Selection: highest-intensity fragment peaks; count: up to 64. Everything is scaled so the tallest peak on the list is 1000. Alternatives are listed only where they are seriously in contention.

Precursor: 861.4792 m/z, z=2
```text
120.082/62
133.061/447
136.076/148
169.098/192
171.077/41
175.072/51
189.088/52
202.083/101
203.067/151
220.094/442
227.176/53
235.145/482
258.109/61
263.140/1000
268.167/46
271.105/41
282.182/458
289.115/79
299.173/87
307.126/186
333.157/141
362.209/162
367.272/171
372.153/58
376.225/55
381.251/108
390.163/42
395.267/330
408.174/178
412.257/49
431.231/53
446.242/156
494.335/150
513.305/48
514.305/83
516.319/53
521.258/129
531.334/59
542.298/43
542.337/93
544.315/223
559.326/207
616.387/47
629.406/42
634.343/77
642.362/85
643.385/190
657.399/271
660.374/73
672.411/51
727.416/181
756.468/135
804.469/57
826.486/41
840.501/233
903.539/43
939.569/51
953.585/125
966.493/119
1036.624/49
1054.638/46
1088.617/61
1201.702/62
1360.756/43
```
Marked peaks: immonium F at 120.082, y1 at 133.061, immonium Y at 136.076, int(PA) at 169.098, int(TS-H2O) at 171.077, int(SS) at 175.072, int(TS) at 189.088, y2-H2O at 202.083, y2-NH3 at 203.067, y2 at 220.094, int(LI) at 227.176, a2 at 235.145, b2 at 263.140, int(VPA) at 268.167, int(PAL) at 282.182, y3-H2O at 289.115, int(GQL) at 299.173, y3 at 307.126, int(FGQ) at 333.157, b3 at 362.209, int(VPAL) at 381.251, y4-H2O at 390.163, int(PALI) at 395.267, y4 at 408.174, int(GQLL) at 412.257, int(YVPA) at 431.231, int(IFGQ) at 446.242, y5 at 521.258, int(PALIF) at 542.337, y6 at 634.343, b6 at 643.385, b7 at 756.468, b8 at 903.539, y9 at 966.493, b10 at 1088.617, b11 at 1201.702, y13 at 1360.756
Candidate peptides: {"VYVPALIFGQLLTSSN": "99%"}
Modifications: none | Calculated mass: 1720.9400 Da | Share of listed intensity explained: 71% | Protein match: DNA topoisomerase 2-beta (TOP2B, Q02880) | Position in protein: 156-171 | Species: Homo sapiens

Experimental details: The sample material stems from Homo sapiens. Sample conditions: material: bladder tissue; method: LC-MS/MS, Q Exactive HF. Precursors were fragmented using HCD.